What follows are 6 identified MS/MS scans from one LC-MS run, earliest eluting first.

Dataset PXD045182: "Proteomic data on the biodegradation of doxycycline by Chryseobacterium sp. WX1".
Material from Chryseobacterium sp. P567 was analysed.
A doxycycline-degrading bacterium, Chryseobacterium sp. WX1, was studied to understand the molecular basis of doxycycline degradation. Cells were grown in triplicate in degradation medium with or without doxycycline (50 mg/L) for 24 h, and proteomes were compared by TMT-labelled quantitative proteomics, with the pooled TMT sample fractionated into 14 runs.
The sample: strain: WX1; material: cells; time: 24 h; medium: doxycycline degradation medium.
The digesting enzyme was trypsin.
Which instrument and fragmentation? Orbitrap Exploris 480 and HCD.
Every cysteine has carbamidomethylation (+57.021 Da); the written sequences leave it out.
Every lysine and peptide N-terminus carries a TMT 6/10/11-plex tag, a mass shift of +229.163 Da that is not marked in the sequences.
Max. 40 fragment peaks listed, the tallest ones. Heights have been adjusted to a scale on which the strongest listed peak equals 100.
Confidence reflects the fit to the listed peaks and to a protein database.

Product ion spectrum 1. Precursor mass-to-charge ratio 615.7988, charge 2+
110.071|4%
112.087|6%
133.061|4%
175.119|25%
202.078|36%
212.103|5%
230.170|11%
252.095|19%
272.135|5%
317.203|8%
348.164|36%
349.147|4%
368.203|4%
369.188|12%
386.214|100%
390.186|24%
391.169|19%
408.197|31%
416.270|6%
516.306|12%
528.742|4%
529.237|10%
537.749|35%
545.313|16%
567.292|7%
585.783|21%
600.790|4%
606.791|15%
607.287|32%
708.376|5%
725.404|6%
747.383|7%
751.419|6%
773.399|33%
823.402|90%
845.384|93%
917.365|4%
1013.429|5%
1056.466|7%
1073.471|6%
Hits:
  SVEYDPNR and a sodium ion in place of a proton (+21.982 Da), position not fixed by the fragments	90%
Identified fragments:
175.12,y1
386.21,y3
317.20,b1
416.27,b2
545.31,b3
708.38,b4
845.38,b5
272.14,y2-NH3
368.20,y3-H2O
369.19,y3-NH3
606.79,precursor-H2O^2+
607.29,precursor-NH3^2+
212.10,PN internal
112.09,imm(R-NH3)
230.17,intact tag

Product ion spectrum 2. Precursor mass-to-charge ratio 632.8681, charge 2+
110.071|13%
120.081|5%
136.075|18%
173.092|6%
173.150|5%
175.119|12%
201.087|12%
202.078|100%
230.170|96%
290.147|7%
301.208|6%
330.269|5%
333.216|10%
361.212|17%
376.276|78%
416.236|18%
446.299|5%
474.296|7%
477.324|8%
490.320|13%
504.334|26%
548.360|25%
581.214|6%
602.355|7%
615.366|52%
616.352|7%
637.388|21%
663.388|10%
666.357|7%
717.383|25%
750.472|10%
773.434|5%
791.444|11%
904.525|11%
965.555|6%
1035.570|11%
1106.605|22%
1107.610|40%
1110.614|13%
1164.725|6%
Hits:
  MLQN(+0.98)ATK	99%
Identified fragments:
376.28,y1
477.32,y2
548.36,y3
663.39,y4
791.44,y5
904.53,y6
361.21,b1
474.30,b2
602.36,b3
717.38,b4
773.43,y5-H2O
333.22,a1
446.30,a2
230.17,intact tag

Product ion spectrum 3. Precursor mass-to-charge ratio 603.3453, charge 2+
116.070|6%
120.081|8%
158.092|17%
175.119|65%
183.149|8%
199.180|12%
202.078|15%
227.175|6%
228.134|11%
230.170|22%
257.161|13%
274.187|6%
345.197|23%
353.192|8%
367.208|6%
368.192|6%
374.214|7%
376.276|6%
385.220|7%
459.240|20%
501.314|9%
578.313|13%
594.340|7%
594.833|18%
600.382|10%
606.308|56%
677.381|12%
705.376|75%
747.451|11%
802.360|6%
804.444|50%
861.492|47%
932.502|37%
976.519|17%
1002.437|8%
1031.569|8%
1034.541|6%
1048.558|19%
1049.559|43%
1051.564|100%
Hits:
  DNFVVQVR	99%
Cleavage: one end was not made by the enzyme
Identified fragments:
175.12,y1
274.19,y2
501.31,y4
600.38,y5
747.45,y6
861.49,y7
345.20,b1
459.24,b2
606.31,b3
705.38,b4
804.44,b5
932.50,b6
1031.57,b7
158.09,y1-NH3
257.16,y2-NH3
385.22,y3-NH3
578.31,a3
677.38,a4
594.34,precursor-H2O^2+
594.83,precursor-NH3^2+
228.13,VQ internal
120.08,imm(F)
230.17,intact tag

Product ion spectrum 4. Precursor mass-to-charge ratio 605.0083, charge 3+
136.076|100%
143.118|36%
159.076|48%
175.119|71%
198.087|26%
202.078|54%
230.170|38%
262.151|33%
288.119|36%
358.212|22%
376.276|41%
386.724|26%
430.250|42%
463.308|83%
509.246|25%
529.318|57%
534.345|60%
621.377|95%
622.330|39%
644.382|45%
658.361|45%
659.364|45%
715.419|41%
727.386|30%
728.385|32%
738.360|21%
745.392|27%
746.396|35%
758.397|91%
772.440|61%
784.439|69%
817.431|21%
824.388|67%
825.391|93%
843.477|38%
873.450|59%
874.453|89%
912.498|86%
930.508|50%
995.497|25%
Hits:
  VVSEAGASVYSASK	99%
Cleavage: one end was not made by the enzyme
Identified fragments:
376.28,y1
463.31,y2
534.35,y3
621.38,y4
784.44,y5
644.38,b4
715.42,b5
772.44,b6
843.48,b7
930.51,b8
912.50,b8-H2O
288.12,SEA internal
136.08,imm(Y)
230.17,intact tag

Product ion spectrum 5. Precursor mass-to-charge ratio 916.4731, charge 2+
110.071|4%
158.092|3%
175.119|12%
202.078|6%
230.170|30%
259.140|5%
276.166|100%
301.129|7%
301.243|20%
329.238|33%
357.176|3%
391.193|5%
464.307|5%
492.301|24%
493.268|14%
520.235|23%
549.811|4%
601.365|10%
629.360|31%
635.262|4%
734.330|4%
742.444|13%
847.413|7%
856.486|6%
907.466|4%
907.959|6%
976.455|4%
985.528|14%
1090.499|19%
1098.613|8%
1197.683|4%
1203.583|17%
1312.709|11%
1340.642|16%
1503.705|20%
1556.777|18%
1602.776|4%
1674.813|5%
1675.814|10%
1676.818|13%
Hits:
  VYHINEIVDEN(+0.98)TR	99%
Identified fragments:
175.12,y1
276.17,y2
391.19,y3
520.24,y4
635.26,y5
734.33,y6
847.41,y7
976.46,y8
1090.50,y9
1203.58,y10
1340.64,y11
1503.71,y12
329.24,b1
492.30,b2
629.36,b3
742.44,b4
856.49,b5
985.53,b6
493.27,b6^2+
1098.61,b7
549.81,b7^2+
1197.68,b8
1312.71,b9
1556.78,b11
158.09,y1-NH3
259.14,y2-NH3
301.24,a1
464.31,a2
601.37,a3
907.47,precursor-H2O^2+
907.96,precursor-NH3^2+
301.13,YH internal
357.18,INE internal
110.07,imm(H)
230.17,intact tag

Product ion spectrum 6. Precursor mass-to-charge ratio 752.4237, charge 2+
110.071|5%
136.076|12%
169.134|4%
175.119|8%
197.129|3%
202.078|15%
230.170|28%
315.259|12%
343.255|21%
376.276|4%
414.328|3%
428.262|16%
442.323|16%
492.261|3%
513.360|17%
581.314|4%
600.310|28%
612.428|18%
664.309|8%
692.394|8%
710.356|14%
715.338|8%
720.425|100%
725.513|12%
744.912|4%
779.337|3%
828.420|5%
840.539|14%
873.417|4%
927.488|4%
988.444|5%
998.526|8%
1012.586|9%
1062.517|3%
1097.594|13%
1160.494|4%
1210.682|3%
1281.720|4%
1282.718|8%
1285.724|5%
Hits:
  IVAVLN(+0.98)GDM(+15.99)IGR	99%
Identified fragments:
175.12,y1
492.26,y4
664.31,y6
779.34,y7
1062.52,y10
343.26,b1
442.32,b2
513.36,b3
612.43,b4
725.51,b5
840.54,b6
1012.59,b8
428.26,y4-CH4SO
600.31,y6-CH4SO
715.34,y7-CH4SO
828.42,y8-CH4SO
927.49,y9-CH4SO
998.53,y10-CH4SO
1097.59,y11-CH4SO
315.26,a1
414.33,a2
720.43,precursor-CH4SO^2+
230.17,intact tag